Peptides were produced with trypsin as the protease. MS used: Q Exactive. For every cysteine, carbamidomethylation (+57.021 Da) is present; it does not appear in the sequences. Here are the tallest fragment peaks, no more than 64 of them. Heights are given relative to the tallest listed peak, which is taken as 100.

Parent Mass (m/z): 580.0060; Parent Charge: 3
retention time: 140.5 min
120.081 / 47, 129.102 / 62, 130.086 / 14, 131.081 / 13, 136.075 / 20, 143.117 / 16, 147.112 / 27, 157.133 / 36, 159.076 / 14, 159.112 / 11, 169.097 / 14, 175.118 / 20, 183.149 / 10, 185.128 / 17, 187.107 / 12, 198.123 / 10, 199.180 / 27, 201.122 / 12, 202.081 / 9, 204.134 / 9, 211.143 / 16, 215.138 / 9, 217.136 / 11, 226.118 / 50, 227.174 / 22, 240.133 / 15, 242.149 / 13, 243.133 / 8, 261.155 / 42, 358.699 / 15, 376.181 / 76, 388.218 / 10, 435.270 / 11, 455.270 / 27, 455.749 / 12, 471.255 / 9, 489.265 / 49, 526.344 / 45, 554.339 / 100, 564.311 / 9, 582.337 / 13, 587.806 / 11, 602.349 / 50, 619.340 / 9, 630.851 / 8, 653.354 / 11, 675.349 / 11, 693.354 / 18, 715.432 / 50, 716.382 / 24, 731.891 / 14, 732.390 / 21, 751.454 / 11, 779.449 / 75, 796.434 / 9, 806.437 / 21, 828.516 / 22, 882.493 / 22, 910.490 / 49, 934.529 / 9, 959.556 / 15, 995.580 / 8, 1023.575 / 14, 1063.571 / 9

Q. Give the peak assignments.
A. 147.112 = y(1) +K, 204.134 = y(2) +G, 261.155 = y(3) +G, 131.081 = y(3) 2+, 376.181 = y(4) +N(deam), 489.265 = y(5) +L, 602.349 = y(6) +L, 715.432 = y(7) +I, 828.516 = y(8) +L, 959.556 = y(9) +M, 455.270 = b(4), 554.339 = b(5) +V, 779.449 = b(7) +PQ, 910.490 = b(8) +M, 455.749 = b(8) 2+, 1023.575 = b(9) +L, 129.102 = y(1)-H2O, 130.086 = y(1)-NH3, 187.107 = y(2)-NH3, 526.344 = a(5), 751.454 = a(7), 882.493 = a(8), 995.580 = a(9), 198.123 = int(PQ-CO), 199.180 = int(LI-CO), 226.118 = int(PQ), 227.174 = int(LI), 242.149 = int(LQ)

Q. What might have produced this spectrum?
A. RLQGVPQMLILLN(deam)GGK
Certainty: 0.99
Could also be: none in contention

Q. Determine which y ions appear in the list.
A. y1, y2, y3, y4, y5, y6, y7, y8 and y9.

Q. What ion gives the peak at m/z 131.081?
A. The peak at m/z 131.081 is assigned to y(3) 2+, which represents the last 3 residues (GGK), charge 2+.

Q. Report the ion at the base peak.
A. It is b(5) at m/z 554.339: the first 5 residues (RLQGV), charge 1+.